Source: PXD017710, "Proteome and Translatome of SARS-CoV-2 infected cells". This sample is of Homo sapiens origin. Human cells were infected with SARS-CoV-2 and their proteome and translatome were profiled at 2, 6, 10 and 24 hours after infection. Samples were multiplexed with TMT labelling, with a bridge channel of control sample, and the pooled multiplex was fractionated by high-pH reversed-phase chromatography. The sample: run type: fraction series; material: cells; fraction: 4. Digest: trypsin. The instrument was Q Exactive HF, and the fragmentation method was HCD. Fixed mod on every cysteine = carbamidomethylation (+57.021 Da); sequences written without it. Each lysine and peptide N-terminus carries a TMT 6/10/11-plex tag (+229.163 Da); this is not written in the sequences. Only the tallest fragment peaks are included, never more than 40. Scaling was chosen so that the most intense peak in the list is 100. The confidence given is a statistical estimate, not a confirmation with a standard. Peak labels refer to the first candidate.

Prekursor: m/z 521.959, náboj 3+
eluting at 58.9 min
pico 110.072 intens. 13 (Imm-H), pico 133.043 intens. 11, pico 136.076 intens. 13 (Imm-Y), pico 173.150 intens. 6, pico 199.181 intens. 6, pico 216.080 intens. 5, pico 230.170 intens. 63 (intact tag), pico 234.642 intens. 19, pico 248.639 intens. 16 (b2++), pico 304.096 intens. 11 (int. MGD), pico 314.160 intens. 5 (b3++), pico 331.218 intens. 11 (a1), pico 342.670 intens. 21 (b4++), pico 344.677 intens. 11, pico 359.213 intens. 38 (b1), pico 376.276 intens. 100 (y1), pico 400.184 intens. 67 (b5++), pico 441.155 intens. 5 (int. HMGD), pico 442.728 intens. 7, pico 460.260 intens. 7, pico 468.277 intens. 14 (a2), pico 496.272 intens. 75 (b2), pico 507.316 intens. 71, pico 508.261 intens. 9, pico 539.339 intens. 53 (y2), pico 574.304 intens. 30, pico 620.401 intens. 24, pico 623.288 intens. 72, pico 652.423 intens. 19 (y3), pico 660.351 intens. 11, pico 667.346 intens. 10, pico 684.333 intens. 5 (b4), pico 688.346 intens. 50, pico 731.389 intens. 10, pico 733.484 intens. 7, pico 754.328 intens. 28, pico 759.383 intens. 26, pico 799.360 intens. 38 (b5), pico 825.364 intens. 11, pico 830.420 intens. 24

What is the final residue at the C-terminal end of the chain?
Lysine, symbol K.

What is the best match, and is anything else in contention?
  EHMGDILYK, 0.99
Probably mixed in: YDDMAACMK, 3+, precursor 521.59. Ions: y2 507.32, b2 508.26, b3 623.29, y3 667.35, b4 754.33, b5 825.36